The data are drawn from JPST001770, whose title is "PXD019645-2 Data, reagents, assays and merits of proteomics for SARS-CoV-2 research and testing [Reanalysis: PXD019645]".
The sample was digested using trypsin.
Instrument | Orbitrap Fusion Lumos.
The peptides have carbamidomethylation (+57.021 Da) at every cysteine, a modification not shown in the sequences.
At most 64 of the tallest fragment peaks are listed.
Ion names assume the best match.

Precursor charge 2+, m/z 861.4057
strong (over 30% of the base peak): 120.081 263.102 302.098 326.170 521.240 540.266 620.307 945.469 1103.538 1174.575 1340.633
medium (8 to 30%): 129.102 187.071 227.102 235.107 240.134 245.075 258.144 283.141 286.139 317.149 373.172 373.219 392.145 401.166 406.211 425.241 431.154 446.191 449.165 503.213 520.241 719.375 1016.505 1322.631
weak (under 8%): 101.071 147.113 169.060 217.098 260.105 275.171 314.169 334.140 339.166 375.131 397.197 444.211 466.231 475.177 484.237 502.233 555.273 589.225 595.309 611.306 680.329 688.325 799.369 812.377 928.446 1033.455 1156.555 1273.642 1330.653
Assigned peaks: 147.113 (y1); 275.171 (y2); 406.211 (y3); 521.240 (y4); 620.307 (y5); 719.375 (y6); 945.469 (y8); 1016.505 (y9); 1103.538 (y10); 1174.575 (y11); 1273.642 (y12); 1330.653 (y13); 263.102 (b2); 392.145 (b3); 449.165 (b4); 129.102 (y1-H2O); 258.144 (y2-NH3); 928.446 (y8-NH3); 1156.555 (y11-H2O); 431.154 (b4-H2O); 235.107 (a2); 169.060 (internal EG-H2O); 187.071 (internal EG); 227.102 (internal PE); 245.075 (internal DE); 260.105 (internal MQ); 286.139 (internal EGV); 302.098 (internal DEG); 314.169 (internal VVD); 326.170 (internal PEV); 375.131 (internal DMQ); 401.166 (internal DEGV); 425.241 (internal PEVV); 540.266 (internal PEVVD); 101.071 (Q immonium); 120.081 (F immonium)
Possible peptides:
  FDEGVASAPEVVDMQK (almost certain, 99%)
Molecular formula: C74H116N18O27S; Calculated monoisotopic mass: 1720.7978 Da; Precursor neutral mass: 1720.797 Da